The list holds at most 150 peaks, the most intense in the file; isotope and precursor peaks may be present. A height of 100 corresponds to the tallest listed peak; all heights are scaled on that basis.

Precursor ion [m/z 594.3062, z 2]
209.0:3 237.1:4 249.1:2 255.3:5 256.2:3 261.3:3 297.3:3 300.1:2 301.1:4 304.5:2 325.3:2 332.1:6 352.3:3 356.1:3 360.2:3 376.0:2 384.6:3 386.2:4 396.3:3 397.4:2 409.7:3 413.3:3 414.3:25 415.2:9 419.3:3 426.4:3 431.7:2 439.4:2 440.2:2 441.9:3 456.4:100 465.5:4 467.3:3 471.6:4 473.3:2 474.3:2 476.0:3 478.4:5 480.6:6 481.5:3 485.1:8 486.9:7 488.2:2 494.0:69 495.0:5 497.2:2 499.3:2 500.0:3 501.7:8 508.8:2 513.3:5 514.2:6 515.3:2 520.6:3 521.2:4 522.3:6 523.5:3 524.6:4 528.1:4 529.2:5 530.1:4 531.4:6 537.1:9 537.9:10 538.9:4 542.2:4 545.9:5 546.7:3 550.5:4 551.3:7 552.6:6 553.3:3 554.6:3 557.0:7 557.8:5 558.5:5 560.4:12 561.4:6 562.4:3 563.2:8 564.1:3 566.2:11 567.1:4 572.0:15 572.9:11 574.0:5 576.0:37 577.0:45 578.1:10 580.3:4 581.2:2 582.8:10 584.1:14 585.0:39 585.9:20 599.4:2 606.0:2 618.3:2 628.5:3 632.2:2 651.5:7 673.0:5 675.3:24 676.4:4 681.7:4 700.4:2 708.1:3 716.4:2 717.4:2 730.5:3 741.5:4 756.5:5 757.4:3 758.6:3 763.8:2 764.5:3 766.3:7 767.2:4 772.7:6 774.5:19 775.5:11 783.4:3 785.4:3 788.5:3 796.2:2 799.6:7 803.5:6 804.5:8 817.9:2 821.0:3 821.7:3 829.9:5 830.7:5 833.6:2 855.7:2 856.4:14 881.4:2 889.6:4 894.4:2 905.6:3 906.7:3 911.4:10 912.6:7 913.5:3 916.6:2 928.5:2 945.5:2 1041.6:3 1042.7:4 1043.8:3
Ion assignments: 261.3 y2; 332.1 y3; 386.2 a3; 414.3 b3; 415.2 b3 13C; 456.4 y8^2; 513.3 b4; 537.9 y9^2; 560.4 y5; 585.0 prec-18^2; 675.3 y6; 676.4 y6 13C; 774.5 y7; 775.5 y7 13C; 856.4 b7; 911.4 y8; 912.6 y8 13C; 1041.6 b9
Top candidate: LYHVDIDANK 99%
Calculated mass: 1186.5982 Da
Precursor mass error: -0.3 ppm
Explained intensity: 30%
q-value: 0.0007
Measured neutral mass: 1186.598 Da
Residues the ladder does not order: I6-D7

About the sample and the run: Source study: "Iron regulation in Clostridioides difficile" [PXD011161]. The sample comes from Clostridioides difficile 050-P50-2011. Conditions of this sample: material: cells (cytoplasmic proteome); genotype: wild type; treatment: high iron; dose: 15 µM iron; time: exponential growth phase; medium: Clostridium difficile minimal medium (CDMM). The protease here was trypsin. Acquisition details: instrument LTQ Orbitrap Elite, fragmentation CID. Low-resolution MS/MS; allow 0.5 m/z on fragment masses.